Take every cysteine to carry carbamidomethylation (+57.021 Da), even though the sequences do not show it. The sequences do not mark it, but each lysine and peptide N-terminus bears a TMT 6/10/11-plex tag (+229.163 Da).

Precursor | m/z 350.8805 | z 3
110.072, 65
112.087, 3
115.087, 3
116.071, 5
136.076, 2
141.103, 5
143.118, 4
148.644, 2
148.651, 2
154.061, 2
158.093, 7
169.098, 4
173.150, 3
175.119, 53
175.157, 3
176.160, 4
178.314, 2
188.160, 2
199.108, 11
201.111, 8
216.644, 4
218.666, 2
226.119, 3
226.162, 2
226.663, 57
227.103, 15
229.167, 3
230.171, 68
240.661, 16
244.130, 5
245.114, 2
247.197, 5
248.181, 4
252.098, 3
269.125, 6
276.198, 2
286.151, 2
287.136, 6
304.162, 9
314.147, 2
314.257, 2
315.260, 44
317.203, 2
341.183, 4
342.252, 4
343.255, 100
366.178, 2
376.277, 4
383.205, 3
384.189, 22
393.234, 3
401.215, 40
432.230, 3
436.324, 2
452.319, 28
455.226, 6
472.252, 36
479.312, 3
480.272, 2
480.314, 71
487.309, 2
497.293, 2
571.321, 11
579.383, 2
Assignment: LHVAPER
Match confidence: confident
Modifications: only the fixed ones
Formula: C44[13C]4H80N13[15N]O12
Monoisotopic mass: 1049.6185 Da
Mass error: +1.1 ppm
Intensity explained: 79%
Observed mass: 1049.620 Da
Order not shown by the fragments: none
Ion assignments: 343.255 [b1], 480.314 [b2], 230.171 [cleaved tag], 110.072 [imm(H)], 175.119 [y1], 315.260 [a1], 401.215 [y3], 472.252 [y4], 452.319 [a2], 384.189 [y3-17], 240.661 [b2(2+)], 227.103 [internal-PE], 199.108 [internal-PE-28], 571.321 [y5], 304.162 [y2], 201.111 [y3(2+)], 158.093 [y1-17], 287.136 [y2-17], 455.226 [y4-17], 141.103 [internal-AP-28], 169.098 [internal-AP], 112.087 [imm(R-17)], 383.205 [y3-18], 579.383 [b3], 286.151 [y2-18]

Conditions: Species sampled: Arabidopsis thaliana. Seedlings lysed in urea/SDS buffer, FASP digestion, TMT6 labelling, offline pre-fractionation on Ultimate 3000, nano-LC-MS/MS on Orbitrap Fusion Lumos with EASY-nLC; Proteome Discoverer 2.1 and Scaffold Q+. Recorded for this sample: strain: Col-4; material: seedlings; genotype: wild type; medium: half-strength Murashige and Skoog, 1% sucrose, agar; fraction: 5. The protease here was trypsin. Spectra were recorded on Orbitrap Fusion Lumos using HCD fragmentation.